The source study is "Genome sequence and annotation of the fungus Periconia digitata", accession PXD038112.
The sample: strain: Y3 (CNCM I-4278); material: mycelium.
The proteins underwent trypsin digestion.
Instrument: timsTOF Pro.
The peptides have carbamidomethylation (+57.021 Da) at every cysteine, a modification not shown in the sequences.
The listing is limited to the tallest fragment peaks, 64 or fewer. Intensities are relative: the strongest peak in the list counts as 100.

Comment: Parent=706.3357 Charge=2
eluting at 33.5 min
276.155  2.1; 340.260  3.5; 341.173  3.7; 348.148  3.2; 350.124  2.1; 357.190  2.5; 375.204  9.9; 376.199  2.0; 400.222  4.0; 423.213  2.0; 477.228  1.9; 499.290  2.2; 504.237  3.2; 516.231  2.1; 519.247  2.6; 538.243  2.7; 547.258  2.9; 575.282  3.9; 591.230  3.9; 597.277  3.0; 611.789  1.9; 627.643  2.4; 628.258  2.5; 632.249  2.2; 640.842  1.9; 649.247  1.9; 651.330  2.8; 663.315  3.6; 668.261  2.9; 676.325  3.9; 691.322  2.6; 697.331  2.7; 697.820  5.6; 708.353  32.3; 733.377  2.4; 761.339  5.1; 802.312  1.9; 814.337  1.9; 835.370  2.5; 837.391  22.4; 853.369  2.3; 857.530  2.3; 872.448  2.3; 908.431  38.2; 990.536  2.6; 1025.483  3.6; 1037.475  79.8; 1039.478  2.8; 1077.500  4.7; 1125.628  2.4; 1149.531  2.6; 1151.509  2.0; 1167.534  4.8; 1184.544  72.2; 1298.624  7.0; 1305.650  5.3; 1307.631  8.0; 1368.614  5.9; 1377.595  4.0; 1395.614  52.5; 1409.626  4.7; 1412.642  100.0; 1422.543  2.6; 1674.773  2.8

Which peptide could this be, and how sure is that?
NLFEAEGIDFEK 99%

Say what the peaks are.
  276.155 y2
  357.190 b3-18
  375.204 b3
  504.237 b4
  519.247 y9(2+)
  538.243 y4
  575.282 b5
  651.330 y5
  691.322 y6-17
  697.331 precursor-18(2+)
  697.820 precursor-17(2+)
  708.353 y6
  761.339 b7
  837.391 y7
  908.431 y8
  1037.475 y9
  1167.534 y10-17
  1184.544 y10